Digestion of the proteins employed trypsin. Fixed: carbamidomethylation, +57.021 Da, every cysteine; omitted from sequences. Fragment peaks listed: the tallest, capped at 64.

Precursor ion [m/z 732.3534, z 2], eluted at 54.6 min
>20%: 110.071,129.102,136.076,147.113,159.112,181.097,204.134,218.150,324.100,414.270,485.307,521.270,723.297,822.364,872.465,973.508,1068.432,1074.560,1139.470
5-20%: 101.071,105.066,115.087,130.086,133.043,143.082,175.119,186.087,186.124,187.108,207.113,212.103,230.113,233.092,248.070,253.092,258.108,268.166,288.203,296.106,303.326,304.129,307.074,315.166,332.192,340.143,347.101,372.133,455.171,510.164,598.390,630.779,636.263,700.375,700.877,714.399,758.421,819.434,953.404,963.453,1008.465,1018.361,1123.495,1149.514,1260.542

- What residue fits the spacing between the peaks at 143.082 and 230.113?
  The interval measures 87.031 and matches serine (S), residue mass 87.032.

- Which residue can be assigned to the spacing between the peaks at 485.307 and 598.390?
  The gap amounts to 113.083; the matching residue is leucine or isoleucine (L/I) at residue mass 113.084.

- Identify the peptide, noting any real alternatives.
  AASCTTNCLAPVAK (0.99)

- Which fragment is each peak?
  147.113 y1; 218.150 y2; 414.270 y4; 485.307 y5; 598.390 y6; 758.421 y7; 872.465 y8; 973.508 y9; 1074.560 y10; 143.082 b2; 230.113 b3; 129.102 y1-H2O; 130.086 y1-NH3; 212.103 b3-H2O; 372.133 b4-H2O; 115.087 a2; 268.166 internal-APV; 133.043 imm C(cam)

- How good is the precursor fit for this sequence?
  theoretical_mz=732.3527; error=+1.0 ppm.